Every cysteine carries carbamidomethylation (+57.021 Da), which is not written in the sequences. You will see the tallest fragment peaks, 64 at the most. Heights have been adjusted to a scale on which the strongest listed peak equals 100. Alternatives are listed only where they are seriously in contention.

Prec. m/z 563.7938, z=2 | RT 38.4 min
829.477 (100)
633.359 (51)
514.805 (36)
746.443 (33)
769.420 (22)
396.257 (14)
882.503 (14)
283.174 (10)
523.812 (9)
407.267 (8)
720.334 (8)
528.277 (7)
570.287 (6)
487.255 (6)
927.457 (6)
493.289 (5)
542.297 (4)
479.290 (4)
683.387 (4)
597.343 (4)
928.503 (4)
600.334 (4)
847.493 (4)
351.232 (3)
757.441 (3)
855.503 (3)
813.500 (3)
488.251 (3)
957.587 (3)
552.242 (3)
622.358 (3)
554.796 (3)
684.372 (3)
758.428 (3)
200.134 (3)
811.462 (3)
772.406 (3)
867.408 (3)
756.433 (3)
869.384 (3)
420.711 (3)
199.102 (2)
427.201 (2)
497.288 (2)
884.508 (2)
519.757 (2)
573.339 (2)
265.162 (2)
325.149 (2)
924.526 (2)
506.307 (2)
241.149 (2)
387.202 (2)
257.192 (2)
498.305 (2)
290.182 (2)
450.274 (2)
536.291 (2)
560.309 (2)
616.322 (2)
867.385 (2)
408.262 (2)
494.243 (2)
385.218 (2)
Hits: {"AKT[+79.9663]LPEFIK": 0.99}
Modified residues: phosphorylation on T3
Mass error: -9.3 ppm
Cleavages seen: 6 of 8
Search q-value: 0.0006
From protein: Protein THEMIS2 (THEMIS2, Q5TEJ8)
Species: Homo sapiens
Order taken from the database: P5-E6, I8-K9
Identified fragments:
b3-H3PO4: 283.174
b7-H3PO4^2: 385.218
b4-H3PO4: 396.257
y3: 407.267
y8-H3PO4^2: 479.290
int(LPEF): 487.255
b4: 494.243
precursor-H3PO4^2: 514.805
y8^2: 528.277
precursor-H2O^2: 554.796
y5-NH3: 616.322
b6-H3PO4: 622.358
y5: 633.359
b6: 720.334
y6: 746.443
b7-H3PO4: 769.420
y7-H3PO4: 829.477
b7: 867.408
b8-H3PO4: 882.503
y7: 927.457
y8-H3PO4: 957.587

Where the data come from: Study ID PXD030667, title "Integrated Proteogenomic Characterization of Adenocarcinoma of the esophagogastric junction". The sample originates from Homo sapiens. Proteins were cut into peptides with trypsin. The spectra were recorded on autoflex.